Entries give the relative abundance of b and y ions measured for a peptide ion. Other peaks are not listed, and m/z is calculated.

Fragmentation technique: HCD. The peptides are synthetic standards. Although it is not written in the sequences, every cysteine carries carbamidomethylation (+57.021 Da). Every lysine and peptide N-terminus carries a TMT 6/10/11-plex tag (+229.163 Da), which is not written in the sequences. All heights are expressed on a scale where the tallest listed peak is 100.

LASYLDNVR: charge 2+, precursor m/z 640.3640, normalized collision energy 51
175.119 100 y1
274.187 13 y2
343.254 55 b1
388.230 49 y3
390.206 3 y6^2+
414.291 48 b2
501.323 77 b3
503.257 4 y4
616.341 3 y5
664.387 23 b4
777.471 4 b5
866.437 2 y7
892.498 10 b6
937.474 3 y8

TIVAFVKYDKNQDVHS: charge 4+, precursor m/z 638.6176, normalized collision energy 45
106.050 6 y1
243.109 97 y2
331.218 77 b1
342.177 11 y3
444.302 100 b2
543.370 81 b3
609.405 21 b7^2+
614.407 83 b4
618.388 9 b10^3+
656.403 12 b11^3+
690.936 6 b8^2+
699.089 5 b12^3+
737.431 71 b13^3+
748.450 36 b9^2+
761.476 40 b5
860.544 15 b6

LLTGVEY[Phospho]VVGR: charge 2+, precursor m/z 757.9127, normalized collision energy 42
175.119 63 y1
232.140 49 y2
331.209 15 y3
343.254 100 b1
430.277 9 y4
456.338 41 b2
557.386 22 b3
614.407 38 b4
673.307 19 y5
713.476 29 b5
802.349 6 y6
842.518 59 b6
901.418 5 y7
958.439 18 y8
1059.487 19 y9
1085.548 21 b7
1172.571 18 y10
1184.617 4 b8

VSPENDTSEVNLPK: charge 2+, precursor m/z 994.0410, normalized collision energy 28
329.239 34 b1
376.276 5 y1
416.271 34 b2
473.328 100 y2
586.413 10 y3
642.366 7 b4
700.456 11 y4
756.409 3 b5
786.409 1 y12^2+
799.524 6 y5
871.436 16 b6
928.567 2 y6
1015.599 3 y7
1059.516 2 b8
1116.646 7 y8
1188.558 5 b9
1287.627 3 b10
1345.716 2 y10
1401.670 4 b11
1514.754 5 b12
1571.811 2 y12

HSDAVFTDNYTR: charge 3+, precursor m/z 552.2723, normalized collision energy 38
175.119 14 y1
184.118 3 b1^2+
227.634 5 b2^2+
276.167 4 y2
285.148 100 b3^2+
320.666 53 b4^2+
367.229 17 b1
370.200 3 b5^2+
385.177 2 y6^2+
439.230 8 y3
454.261 6 b2
553.273 44 y4
569.288 83 b3
640.325 93 b4
668.300 30 y5
739.394 36 b5
769.348 47 y6
886.462 2 b6
916.416 43 y7
1015.484 2 y8

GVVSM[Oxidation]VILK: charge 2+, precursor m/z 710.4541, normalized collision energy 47
287.192 75 b1
376.276 65 y1
386.260 100 b2
485.328 49 b3
489.360 47 y2
572.361 55 b4
602.444 24 y3
701.512 9 y4
719.396 7 b5
818.464 3 b6
931.548 1 b7

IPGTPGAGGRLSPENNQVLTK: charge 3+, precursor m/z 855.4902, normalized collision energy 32
343.254 61 b1
376.276 7 y1
477.323 7 y2
497.328 1 b3
547.319 2 b10^2+
590.407 8 y3
598.376 5 b4
636.361 1 y9^2+
647.377 1 b12^2+
689.476 4 y4
760.425 3 b14^2+
823.488 3 b7
871.492 1 y14^2+
931.577 1 y6
935.521 1 y16^2+
938.497 2 b17^2+
984.047 15 y17^2+
988.032 2 b18^2+
1034.571 2 y18^2+
1044.574 2 b19^2+
1045.620 3 y7
1063.082 3 y19^2+
1095.097 2 b20^2+
1111.608 100 y20^2+
1271.716 2 y9
1358.748 1 y10

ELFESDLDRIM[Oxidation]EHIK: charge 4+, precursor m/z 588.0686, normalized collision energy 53
313.713 5 y3^2+
359.213 100 b1
376.276 86 y1
472.297 61 b2
489.360 39 y2
619.365 17 b3
626.419 4 y3
667.843 4 b9^2+
748.408 7 b4
755.461 1 y4
835.440 2 b5
950.467 8 b6
1178.578 3 b8

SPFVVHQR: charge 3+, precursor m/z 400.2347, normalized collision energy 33
175.119 39 y1
220.622 35 y3^2+
270.156 9 y4^2+
303.178 26 y2
317.202 65 b1
414.255 5 b2
440.236 77 y3
441.751 1 y7^2+
448.763 1 b6^2+
539.305 63 y4
561.323 100 b3
638.373 15 y5
660.392 39 b4
759.460 7 b5
785.442 3 y6

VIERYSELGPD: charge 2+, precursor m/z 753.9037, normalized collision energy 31
231.098 100 y2
288.119 76 y3
329.239 56 b1
401.203 12 y4
442.323 15 b2
489.285 11 b6^2+
553.806 88 b7^2+
571.365 13 b3
610.348 76 b8^2+
638.859 56 b9^2+
687.385 88 b10^2+
936.442 20 y8
977.562 13 b6
1065.485 12 y9
1106.604 19 b7
1178.569 43 y10
1219.688 28 b8
1276.710 33 b9

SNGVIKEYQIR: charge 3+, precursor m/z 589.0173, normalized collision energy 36
175.119 100 y1
288.203 9 y2
317.202 17 b1
416.262 6 y3
431.245 11 b2
488.267 34 b3
529.342 44 b6^2+
533.316 10 y6^2+
579.325 43 y4
587.335 38 b4
589.858 13 y7^2+
593.863 90 b7^2+
639.393 5 y8^2+
667.903 17 y9^2+
675.395 51 b8^2+
700.419 14 b5
708.367 14 y5
724.925 27 y10^2+
739.424 93 b9^2+
795.966 51 b10^2+
1065.625 8 y6
1178.709 8 y7
1334.799 2 y9